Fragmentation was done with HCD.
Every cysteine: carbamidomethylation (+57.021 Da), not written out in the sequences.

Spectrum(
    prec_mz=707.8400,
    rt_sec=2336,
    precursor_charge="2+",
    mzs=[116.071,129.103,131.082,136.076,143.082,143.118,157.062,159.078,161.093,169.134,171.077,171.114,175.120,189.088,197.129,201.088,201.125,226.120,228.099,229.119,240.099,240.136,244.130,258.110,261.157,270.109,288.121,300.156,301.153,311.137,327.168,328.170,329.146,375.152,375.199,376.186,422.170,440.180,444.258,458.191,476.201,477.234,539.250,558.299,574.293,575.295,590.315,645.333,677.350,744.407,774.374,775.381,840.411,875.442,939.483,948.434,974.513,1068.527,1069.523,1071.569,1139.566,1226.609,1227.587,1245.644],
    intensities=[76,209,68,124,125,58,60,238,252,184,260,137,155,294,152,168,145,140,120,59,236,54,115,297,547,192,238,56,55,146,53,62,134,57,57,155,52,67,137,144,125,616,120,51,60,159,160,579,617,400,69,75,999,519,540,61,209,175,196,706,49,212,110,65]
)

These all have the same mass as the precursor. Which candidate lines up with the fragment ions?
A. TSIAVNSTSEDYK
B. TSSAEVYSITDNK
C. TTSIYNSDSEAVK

B
A count of matched b and y ions gives 2 for A, 11 for B and 0 for C.

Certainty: almost certain, 99%
Fragment matches:
129.103: y1-H2O
131.082: internal SA-CO
136.076: imm Y
159.078: internal SA
161.093: a2
171.077: b2-H2O
189.088: b2
201.088: internal AE
201.125: internal SI
229.119: internal EV
244.130: y2-NH3
258.110: b3-H2O
261.157: y2
270.109: internal SAE-H2O
288.121: internal SAE
300.156: internal AEV
329.146: b4-H2O
375.152: internal SSAE
376.186: y3
458.191: b5-H2O
476.201: b5
477.234: y4
590.315: y5
677.350: y6
840.411: y7
939.483: y8
1068.527: y9
1069.523: y9 iso1
1139.566: y10